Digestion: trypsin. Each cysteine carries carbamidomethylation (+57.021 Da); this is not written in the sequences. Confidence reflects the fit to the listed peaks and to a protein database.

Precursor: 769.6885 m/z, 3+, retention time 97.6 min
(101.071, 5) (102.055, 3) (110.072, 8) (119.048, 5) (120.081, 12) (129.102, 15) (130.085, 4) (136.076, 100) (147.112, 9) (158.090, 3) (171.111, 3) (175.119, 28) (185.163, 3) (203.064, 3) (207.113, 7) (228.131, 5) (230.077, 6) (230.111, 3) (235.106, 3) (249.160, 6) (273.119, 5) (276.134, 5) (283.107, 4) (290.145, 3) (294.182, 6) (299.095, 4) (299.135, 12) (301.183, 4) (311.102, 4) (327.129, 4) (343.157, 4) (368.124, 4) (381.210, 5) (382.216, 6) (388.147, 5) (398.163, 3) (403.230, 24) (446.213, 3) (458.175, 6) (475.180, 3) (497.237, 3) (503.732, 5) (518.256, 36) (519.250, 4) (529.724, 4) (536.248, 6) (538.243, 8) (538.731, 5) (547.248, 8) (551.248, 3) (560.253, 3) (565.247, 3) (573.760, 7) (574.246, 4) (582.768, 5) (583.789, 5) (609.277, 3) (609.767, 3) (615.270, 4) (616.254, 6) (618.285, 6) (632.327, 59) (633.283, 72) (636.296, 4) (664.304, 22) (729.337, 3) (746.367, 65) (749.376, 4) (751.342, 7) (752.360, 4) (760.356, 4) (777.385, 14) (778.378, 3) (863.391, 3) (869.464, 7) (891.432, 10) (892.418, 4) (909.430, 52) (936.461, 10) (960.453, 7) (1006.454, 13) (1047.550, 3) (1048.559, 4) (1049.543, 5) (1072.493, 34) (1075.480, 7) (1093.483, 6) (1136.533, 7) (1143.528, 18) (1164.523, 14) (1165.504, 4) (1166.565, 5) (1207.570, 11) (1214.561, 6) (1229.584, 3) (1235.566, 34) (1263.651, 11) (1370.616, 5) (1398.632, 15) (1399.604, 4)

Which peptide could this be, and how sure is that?
1. SREYQLNDSAAYYLN(deam)DLDR: 0.98

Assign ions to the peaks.
| m/z | ion |
|---|---|
| 136.076 | Imm-Y |
| 633.283 | y5 |
| 746.367 | y6 |
| 909.430 | y7 |
| 518.256 | y4 |
| 1235.566 | b11 |
| 1072.493 | y8 |
| 175.119 | y1 |
| 403.230 | y3 |
| 664.304 | b5 |
| 1143.528 | y9 |
| 1398.632 | b12 |
| 777.385 | b6 |
| 1164.523 | b10 |
| 1006.454 | b8 |
| 1207.570 | a11 |
| 891.432 | b7 |
| 538.243 | b9-H2O 2+ |
| 547.248 | b9 2+ |
| 207.113 | int. AY-CO |
| 1075.480 | b9-H2O |
| 573.760 | b10-H2O 2+ |
| 1136.533 | a10 |
| 618.285 | b11 2+ |
| 1214.561 | y10 |
| 616.254 | y5-NH3 |
| 536.248 | b4 |
| 1093.483 | b9 |
| 230.077 | int. ND |
| 101.071 | Imm-Q |
| 503.732 | b8 2+ |
| 582.768 | b10 2+ |
| 273.119 | y2-NH3 |
| 388.147 | int. NDSA |
| 538.731 | b9-NH3 2+ |
| 574.246 | b10-NH3 2+ |
| 1399.604 | y12-NH3 |
| 615.270 | y5-H2O |
| 760.356 | b6-NH3 |
| 235.106 | int. AY |
| 609.767 | b11-NH3 2+ |
| 102.055 | Imm-E |
| 158.090 | y1-NH3 |
| 446.213 | b7 2+ |
| 729.337 | y6-NH3 |
| 203.064 | int. DS |
| 230.111 | int. SAA |
| 290.145 | y2 |
| 609.277 | b11-H2O 2+ |

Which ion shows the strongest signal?
Peak at m/z 136.076, assigned Imm-Y: the immonium ion of tyrosine.

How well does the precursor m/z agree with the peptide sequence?
By calculation the m/z is 769.6890, which means an error of -0.6 ppm.